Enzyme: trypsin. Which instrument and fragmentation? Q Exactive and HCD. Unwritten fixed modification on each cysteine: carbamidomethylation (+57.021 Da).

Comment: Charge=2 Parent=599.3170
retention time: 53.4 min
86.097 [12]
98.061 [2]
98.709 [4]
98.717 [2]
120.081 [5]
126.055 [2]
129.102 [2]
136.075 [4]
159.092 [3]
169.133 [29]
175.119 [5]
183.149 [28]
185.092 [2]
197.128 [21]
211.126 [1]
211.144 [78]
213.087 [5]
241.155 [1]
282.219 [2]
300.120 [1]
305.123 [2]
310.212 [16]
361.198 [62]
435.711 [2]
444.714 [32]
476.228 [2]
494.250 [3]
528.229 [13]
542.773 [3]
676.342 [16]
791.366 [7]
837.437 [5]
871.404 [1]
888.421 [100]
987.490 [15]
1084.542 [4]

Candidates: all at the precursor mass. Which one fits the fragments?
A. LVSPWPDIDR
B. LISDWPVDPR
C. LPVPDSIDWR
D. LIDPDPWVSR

C = LPVPDSIDWR. The number of matched b and y ions is 3 for A, 3 for B, 14 for C and 3 for D.

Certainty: firm
Matched peaks: y1 (175.119) | y2 (361.198) | y3 (476.228) | y5 (676.342) | y6 (791.366) | y7 (888.421) | y7++ (444.714) | y8 (987.490) | y8++ (494.250) | y9 (1084.542) | y9++ (542.773) | b2 (211.144) | b3 (310.212) | b8 (837.437) | y7-H2O++ (435.711) | a2 (183.149) | a3 (282.219) | int PV-CO (169.133) | int PD-CO (185.092) | int PV (197.128) | int PD (213.087) | int PDS (300.120) | int PDSID (528.229) | immonium L/I (86.097) | immonium W (159.092)